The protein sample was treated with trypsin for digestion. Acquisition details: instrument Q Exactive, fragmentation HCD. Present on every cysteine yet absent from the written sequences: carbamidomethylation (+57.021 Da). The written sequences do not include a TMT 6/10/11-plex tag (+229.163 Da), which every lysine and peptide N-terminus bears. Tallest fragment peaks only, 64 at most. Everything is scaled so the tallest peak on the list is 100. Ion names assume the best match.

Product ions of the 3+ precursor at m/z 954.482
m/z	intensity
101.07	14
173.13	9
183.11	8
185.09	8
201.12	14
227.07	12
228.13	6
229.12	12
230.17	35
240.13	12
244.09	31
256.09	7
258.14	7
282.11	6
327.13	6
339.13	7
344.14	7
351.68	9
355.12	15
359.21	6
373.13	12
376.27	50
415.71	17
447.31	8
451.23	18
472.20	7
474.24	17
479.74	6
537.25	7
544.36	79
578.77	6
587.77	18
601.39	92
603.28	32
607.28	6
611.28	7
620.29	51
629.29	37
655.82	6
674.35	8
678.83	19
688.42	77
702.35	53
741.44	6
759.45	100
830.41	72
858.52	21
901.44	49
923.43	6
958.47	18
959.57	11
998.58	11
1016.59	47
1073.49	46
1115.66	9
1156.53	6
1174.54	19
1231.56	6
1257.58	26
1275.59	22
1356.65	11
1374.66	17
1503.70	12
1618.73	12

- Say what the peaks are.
  101.07: Imm-Q, 173.13: internal TV-CO, 183.11: internal TV-H2O, 201.12: internal TV, 228.13: internal VQ, 229.12: internal EV, 230.17: whole tag, 240.13: internal VGT-H2O, 244.09: internal DQ, 258.14: internal VGT, 344.14: internal DEV, 355.12: internal EDQ-H2O, 359.21: b1, 373.13: internal EDQ, 376.27: y1, 447.31: y2, 472.20: internal DEVQ, 474.24: b2, 544.36: y3, 601.39: y4, 603.28: b3, 674.35: a4, 688.42: y5, 702.35: b4, 741.44: y6-H2O, 759.45: y6, 830.41: b5, 858.52: y7, 901.44: b6, 958.47: b7, 959.57: y8, 998.58: y9-H2O, 1016.59: y9, 1073.49: b8, 1115.66: y10, 1156.53: b9-H2O, 1174.54: b9, 1257.58: b10-H2O, 1275.59: b10, 1356.65: b11-H2O, 1374.66: b11, 1503.70: b12, 1618.73: b13

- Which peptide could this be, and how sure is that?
  EDEVQAGDTTVEDQVGTVASGPAK
Conf.: almost certain, 99%